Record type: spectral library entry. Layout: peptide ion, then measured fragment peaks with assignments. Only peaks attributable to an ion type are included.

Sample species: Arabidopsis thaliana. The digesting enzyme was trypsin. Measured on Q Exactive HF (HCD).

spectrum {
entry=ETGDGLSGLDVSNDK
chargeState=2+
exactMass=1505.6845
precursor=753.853
mz | Relative | Ion
129.102 | 21 | y1-H2O
130.086 | 11 | y1-NH3
147.113 | 20 | y1
203.102 | 20 | a2
213.088 | 16 | b2-H2O
230.078 | 20 | internal GDG
231.098 | 11 | b2
262.143 | 7 | y2
442.157 | 38 | b5-H2O
463.215 | 36 | y4
545.255 | 9 | y5-NH3
555.240 | 21 | b6-H2O
562.286 | 19 | y5
677.308 | 25 | y6
790.391 | 8 | y7
847.421 | 51 | y8
917.433 | 8 | y9-NH3
934.450 | 100 | y9
1047.532 | 8 | y10
1104.545 | 13 | y11
1276.601 | 24 | y13
}
Estimated confidence: 90%

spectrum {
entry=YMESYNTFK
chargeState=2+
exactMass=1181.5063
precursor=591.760
mz | Relative | Ion
102.055 | 10 | immonium E
120.081 | 23 | immonium F
129.102 | 37 | y1-H2O
130.086 | 5 | y1-NH3
136.076 | 79 | immonium Y
147.113 | 20 | y1
267.116 | 100 | a2
294.181 | 7 | y2
295.111 | 20 | b2
759.369 | 31 | y6
888.415 | 52 | y7
1019.448 | 22 | y8
}
Estimated confidence: 99%

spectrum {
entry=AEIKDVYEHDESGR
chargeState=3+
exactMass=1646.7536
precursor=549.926
mz | Relative | Ion
110.072 | 64 | immonium H
136.076 | 29 | immonium Y
173.092 | 85 | a2
175.120 | 16 | y1
201.087 | 100 | b2
350.655 | 54 | y6++
448.216 | 18 | y4
563.241 | 74 | y5
603.750 | 87 | y10++
667.804 | 70 | y11++
700.303 | 51 | y6
724.342 | 53 | y12++
829.346 | 21 | y7
}
Estimated confidence: 99%

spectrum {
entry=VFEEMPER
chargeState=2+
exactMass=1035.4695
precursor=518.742
mz | Relative | Ion
102.055 | 12 | immonium E
120.081 | 81 | immonium F
158.092 | 4 | y1-NH3
175.119 | 40 | y1
219.149 | 83 | a2
247.145 | 25 | b2
249.123 | 16 | internal FE-CO
259.092 | 4 | internal EE
277.118 | 13 | internal FE
376.189 | 3 | b3
384.183 | 5 | y3-NH3
401.215 | 31 | y3
406.162 | 4 | internal FEE
509.732 | 6 | precursor-H2O++
661.306 | 83 | y5
772.333 | 13 | y6-H2O
790.340 | 100 | y6
937.408 | 34 | y7
}
Estimated confidence: 99%

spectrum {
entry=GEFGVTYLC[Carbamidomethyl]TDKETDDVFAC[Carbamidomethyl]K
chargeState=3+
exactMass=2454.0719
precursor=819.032
mz | Relative | Ion
102.056 | 5 | immonium E
120.081 | 100 | immonium F
129.102 | 13 | y1-H2O
130.087 | 4 | y1-NH3
133.043 | 5 | immonium C(cam)
136.076 | 5 | immonium Y
147.113 | 8 | y1
159.077 | 35 | a2
187.071 | 41 | b2
201.124 | 4 | internal VT
205.098 | 20 | internal FG
237.123 | 5 | internal TY-CO
258.145 | 4 | internal KE
265.118 | 11 | internal TY
277.118 | 4 | internal EF
304.166 | 9 | internal FGV
307.144 | 34 | y2
316.128 | 5 | b3-H2O
334.139 | 15 | b3
363.167 | 4 | a4
378.179 | 20 | y3
391.162 | 24 | b4
405.212 | 5 | internal FGVT
462.236 | 18 | a5
472.219 | 5 | b5-H2O
490.234 | 9 | b5
525.250 | 21 | y4
591.280 | 4 | b6
624.317 | 14 | y5
739.342 | 12 | y6
794.837 | 18 | y13++
813.032 | 4 | precursor-H2O+++
851.376 | 27 | y14++
854.371 | 6 | y7
932.909 | 28 | y15++
955.425 | 9 | y8
974.424 | 4 | y16-H2O++
983.434 | 82 | y16++
1032.969 | 15 | y17++
1061.478 | 39 | y18++
1084.461 | 8 | y9
1135.020 | 19 | y19++
1212.552 | 6 | y10
1327.594 | 5 | y11
1428.629 | 8 | y12
1588.664 | 7 | y13
1701.745 | 4 | y14
}
Estimated confidence: 99%